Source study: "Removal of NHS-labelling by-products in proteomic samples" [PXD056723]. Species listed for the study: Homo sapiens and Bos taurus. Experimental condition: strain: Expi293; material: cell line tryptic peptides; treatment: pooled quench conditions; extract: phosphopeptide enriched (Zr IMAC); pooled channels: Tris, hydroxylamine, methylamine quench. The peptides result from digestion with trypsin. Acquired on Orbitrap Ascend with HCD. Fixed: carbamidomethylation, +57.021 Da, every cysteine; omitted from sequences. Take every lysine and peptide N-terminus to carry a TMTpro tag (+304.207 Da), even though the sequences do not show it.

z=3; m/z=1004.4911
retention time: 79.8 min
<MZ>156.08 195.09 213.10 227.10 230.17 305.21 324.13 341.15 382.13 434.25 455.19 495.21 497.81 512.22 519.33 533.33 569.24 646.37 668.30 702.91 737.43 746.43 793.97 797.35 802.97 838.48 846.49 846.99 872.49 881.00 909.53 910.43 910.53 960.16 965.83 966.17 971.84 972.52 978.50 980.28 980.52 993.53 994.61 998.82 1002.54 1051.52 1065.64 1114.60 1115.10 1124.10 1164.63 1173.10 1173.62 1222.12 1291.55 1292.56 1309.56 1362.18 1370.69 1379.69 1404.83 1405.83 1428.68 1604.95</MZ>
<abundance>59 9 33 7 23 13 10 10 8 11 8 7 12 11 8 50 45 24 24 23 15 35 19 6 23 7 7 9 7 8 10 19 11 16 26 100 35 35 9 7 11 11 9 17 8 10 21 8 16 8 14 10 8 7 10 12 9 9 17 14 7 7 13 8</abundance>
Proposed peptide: EKQAPELSLSS[Phospho]QDLEVGGNQGH, probable, 90%; alternatively EKQAPELSLS[Phospho]SQDLEVGGNQGH, outside chance, 5%
Modified residues: phosphorylation on S11
Chemical formula: C112[13C]14H206N31[15N]4O47P
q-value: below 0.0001
Neutral mass: 3010.451 Da
Residues the ladder does not order: K2-Q3, P5-E6, S11-D13
Peak identities under the best match: 156.08 is y1+, 195.09 is y2-H2O+, 213.10 is y2+, 227.10 is internal PE, 305.21 is cleaved tag, 324.13 is y3-NH3+, 341.15 is y3+, 434.25 is b1+, 455.19 is y4+, 497.81 is b3++, 512.22 is y5+, 533.33 is b4++, 569.24 is y6+, 646.37 is b6++, 668.30 is y7+, 702.91 is b7++, 737.43 is b8-H2O++, 746.43 is b8++, 793.97 is b9-H2O++, 797.35 is y8+, 802.97 is b9++, 846.49 is b10++, 846.99 is b10++ 13C, 881.00 is b11-H3PO4++, 910.43 is y9+, 971.84 is prec-H3PO4+++, 994.61 is b3+, 998.82 is prec-NH3+++, 1002.54 is b13-H3PO4++, 1051.52 is b13++, 1065.64 is b4+, 1222.12 is b16++, 1309.56 is y13-H3PO4+, 1404.83 is b7+, 1405.83 is b7+ 13C, 1604.95 is b9+